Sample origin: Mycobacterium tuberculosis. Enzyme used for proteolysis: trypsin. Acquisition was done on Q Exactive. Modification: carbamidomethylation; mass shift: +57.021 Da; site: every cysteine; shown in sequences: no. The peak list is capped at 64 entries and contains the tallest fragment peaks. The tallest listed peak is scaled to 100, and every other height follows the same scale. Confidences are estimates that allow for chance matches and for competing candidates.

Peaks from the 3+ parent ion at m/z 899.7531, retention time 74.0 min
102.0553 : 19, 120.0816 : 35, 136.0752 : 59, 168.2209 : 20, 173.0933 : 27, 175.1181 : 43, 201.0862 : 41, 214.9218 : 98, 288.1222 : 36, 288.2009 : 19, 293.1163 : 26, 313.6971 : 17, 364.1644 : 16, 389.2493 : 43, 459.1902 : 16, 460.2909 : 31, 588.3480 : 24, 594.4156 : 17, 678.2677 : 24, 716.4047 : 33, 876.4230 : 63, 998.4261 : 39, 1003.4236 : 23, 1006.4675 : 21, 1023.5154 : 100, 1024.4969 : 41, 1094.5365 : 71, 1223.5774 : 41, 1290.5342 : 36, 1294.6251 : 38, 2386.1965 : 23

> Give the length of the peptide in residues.
Residue count: 24.

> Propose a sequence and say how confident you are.
TADPVEGEQAYELAEAFCQQATLR - almost certain

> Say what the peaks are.
102.0553  E immonium
120.0816  F immonium
136.0752  Y immonium
173.0933  b2
175.1181  y1
201.0862  internal-AE
288.1222  b3
288.2009  y2
389.2493  y3
460.2909  y4
588.3480  y5
716.4047  y6
876.4230  y7
998.4261  b10
1006.4675  y8-17
1023.5154  y8
1094.5365  y9
1223.5774  y10
1290.5342  b12
1294.6251  y11

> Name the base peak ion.
m/z 1023.5154 corresponds to y8, i.e. the last 8 residues (FCQQATLR), charge 1+.